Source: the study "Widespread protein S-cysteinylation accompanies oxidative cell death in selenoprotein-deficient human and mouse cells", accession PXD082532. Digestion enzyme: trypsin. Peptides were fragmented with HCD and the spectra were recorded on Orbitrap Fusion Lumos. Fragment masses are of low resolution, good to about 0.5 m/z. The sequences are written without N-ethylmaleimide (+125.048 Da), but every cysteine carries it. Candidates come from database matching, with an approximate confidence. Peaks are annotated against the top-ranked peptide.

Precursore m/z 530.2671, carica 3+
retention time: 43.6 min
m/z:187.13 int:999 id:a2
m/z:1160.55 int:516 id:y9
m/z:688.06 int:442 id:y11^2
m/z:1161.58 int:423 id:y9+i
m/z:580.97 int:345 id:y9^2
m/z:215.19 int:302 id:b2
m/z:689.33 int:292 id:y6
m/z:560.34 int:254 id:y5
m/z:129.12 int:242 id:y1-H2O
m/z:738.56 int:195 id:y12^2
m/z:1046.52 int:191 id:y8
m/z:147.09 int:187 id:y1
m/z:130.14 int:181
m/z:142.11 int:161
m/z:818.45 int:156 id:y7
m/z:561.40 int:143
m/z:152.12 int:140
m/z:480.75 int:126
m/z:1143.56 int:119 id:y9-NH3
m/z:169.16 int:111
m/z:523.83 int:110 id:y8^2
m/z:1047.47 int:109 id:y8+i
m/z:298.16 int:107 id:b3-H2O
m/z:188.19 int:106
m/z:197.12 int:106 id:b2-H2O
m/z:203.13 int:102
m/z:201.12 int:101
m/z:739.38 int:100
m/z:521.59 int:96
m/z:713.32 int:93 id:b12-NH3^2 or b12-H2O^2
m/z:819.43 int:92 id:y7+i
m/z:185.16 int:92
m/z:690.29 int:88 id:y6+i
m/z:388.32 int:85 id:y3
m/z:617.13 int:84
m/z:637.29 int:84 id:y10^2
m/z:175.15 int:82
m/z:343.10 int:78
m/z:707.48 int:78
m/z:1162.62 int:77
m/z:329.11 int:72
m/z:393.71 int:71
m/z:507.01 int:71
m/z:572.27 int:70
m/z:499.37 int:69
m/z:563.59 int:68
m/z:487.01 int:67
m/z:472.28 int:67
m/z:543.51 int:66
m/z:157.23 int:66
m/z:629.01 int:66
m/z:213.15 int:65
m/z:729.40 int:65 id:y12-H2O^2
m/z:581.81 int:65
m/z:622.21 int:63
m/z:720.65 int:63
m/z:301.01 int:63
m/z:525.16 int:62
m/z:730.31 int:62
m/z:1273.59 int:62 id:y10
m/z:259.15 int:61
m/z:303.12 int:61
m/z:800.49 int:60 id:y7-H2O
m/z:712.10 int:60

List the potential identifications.
LTTINCEEGDKLK - 0.99

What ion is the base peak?
Ion a2 is the peak at m/z 187.13: the first 2 residues (LT), charge 1+, minus CO.

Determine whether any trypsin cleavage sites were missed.
Missed sites: 1, after K11.

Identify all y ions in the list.
y1, y3, y5, y6, y7, y8, y9, y10, y11 and y12.